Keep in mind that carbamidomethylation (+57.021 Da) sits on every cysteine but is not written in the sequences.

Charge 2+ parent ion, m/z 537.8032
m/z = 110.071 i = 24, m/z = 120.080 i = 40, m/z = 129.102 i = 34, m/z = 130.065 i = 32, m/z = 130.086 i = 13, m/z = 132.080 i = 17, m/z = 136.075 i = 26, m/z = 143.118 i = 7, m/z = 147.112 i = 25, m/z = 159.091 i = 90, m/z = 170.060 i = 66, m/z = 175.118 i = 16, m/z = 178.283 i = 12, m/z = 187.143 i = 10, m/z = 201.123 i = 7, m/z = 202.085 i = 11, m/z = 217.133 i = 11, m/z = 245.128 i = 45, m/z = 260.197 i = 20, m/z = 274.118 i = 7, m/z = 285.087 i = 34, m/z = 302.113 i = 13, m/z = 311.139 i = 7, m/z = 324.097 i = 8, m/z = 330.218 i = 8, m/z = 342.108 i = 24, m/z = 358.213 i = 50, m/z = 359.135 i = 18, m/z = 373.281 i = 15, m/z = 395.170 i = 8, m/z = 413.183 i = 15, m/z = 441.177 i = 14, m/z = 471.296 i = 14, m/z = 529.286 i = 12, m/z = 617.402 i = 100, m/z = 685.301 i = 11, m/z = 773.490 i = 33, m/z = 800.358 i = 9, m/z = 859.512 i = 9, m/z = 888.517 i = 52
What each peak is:
* 147.112 = y(1) +K
* 260.197 = y(2) +L
* 373.281 = y(3) +I
* 617.402 = y(5) +PF
* 773.490 = y(7) +GV
* 888.517 = y(8) +D
* 302.113 = b(2) +WD
* 359.135 = b(3) +G
* 129.102 = y(1)-H2O
* 130.086 = y(1)-NH3
* 274.118 = a(2)
* 529.286 = prec-NH3++
* 217.133 = internal PF-CO
* 245.128 = internal PF
* 358.213 = internal PFI
* 471.296 = internal PFIL
* 120.080 = immonium F
* 159.091 = immonium W
Candidate: WDGVPFILK
Confidence: 99%
Also possible: n/a
Chemical formula: C54H79N11O12; Precursor error: +0.8 ppm; Explained intensity: 61%; Cleavages seen: 7 of 8; Neutral mass: 1073.592 Da; Stretches of unproven order: P5-F6

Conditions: Enzymatic digestion was performed using trypsin. Acquired on Orbitrap Fusion Lumos.